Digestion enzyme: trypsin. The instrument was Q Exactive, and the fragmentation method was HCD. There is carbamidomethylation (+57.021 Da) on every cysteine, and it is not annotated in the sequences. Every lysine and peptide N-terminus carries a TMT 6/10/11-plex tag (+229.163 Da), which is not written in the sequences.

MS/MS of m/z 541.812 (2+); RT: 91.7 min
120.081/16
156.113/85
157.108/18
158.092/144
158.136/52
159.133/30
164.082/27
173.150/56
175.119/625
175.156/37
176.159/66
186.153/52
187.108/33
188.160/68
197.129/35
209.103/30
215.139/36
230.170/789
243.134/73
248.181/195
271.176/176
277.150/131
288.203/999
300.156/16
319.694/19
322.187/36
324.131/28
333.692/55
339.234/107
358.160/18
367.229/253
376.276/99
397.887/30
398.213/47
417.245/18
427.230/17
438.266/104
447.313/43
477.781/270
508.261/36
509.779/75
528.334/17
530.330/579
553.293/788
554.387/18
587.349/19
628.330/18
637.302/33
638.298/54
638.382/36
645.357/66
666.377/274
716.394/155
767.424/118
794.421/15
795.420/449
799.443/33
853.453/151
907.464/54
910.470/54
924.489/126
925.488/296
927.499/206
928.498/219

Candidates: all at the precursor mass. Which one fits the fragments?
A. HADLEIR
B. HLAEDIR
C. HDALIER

Pick A, HADLEIR. b and y ion matches: 13 for A, 6 for B and 8 for C.

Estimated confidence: 0.99
Interpreted peaks: 157.108 = y1-H2O | 158.092 = y1-NH3 | 175.119 = y1 | 215.139 = internal LE-CO | 230.170 = whole tag | 243.134 = internal LE | 271.176 = y2-NH3 | 288.203 = y2 | 300.156 = internal ADL | 333.692 = b4 2+ | 339.234 = a1 | 358.160 = internal DLE | 367.229 = b1 | 398.213 = b5 2+ | 417.245 = y3 | 438.266 = b2 | 530.330 = y4 | 553.293 = b3 | 628.330 = y5-NH3 | 638.382 = a4 | 645.357 = y5 | 666.377 = b4 | 716.394 = y6 | 767.424 = a5 | 795.420 = b5